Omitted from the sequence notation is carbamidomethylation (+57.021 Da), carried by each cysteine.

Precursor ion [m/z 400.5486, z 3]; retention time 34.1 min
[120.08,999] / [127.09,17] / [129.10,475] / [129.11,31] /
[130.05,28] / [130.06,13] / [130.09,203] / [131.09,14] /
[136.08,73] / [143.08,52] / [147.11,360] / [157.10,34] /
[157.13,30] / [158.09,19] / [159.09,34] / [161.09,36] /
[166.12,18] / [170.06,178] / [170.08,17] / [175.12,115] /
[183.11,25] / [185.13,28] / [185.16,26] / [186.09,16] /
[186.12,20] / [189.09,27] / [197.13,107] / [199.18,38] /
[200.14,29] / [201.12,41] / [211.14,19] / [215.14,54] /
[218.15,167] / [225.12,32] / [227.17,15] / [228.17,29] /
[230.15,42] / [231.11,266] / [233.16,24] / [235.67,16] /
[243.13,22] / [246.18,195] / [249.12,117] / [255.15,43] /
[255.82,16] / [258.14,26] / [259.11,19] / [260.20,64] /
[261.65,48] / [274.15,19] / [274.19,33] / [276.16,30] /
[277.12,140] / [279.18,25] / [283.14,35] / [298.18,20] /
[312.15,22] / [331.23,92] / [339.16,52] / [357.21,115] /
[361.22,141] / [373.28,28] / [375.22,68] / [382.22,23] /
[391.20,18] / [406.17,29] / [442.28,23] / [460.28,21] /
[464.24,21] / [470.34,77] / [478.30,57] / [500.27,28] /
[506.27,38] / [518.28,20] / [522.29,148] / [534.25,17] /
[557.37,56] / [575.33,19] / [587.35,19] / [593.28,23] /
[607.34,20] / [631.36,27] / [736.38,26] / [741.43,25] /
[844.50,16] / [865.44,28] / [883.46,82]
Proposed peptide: STKFEEFLAK - near certain
Mods: none
Formula: C56H86N12O17
Calculated monoisotopic mass: 1198.6234 Da
Precursor error: +0.5 ppm
Intensity explained: 47%
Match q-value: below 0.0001
Fragment ions: 120.08 [imm. F], 129.10 [y1-18], 130.09 [y1-17], 131.09 [y1-17 isotope], 147.11 [y1], 159.09 [b3^2+], 161.09 [a2], 166.12 [y3^2+], 189.09 [b2], 200.14 [y2-18], 201.12 [y2-17], 218.15 [y2], 331.23 [y3], 464.24 [b4], 478.30 [y4], 506.27 [y8^2+], 534.25 [KFEE internal], 593.28 [b5], 607.34 [y5], 736.38 [y6], 865.44 [y7-18], 883.46 [y7]

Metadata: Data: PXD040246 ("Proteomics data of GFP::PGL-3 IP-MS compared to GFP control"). The analysed material came from Caenorhabditis elegans. Sample conditions: material: embryos; treatment: heat stress (26 °C); extract: GFP-Trap immunoprecipitation. The digesting enzyme was trypsin. Measured on Orbitrap Exploris 480 (HCD).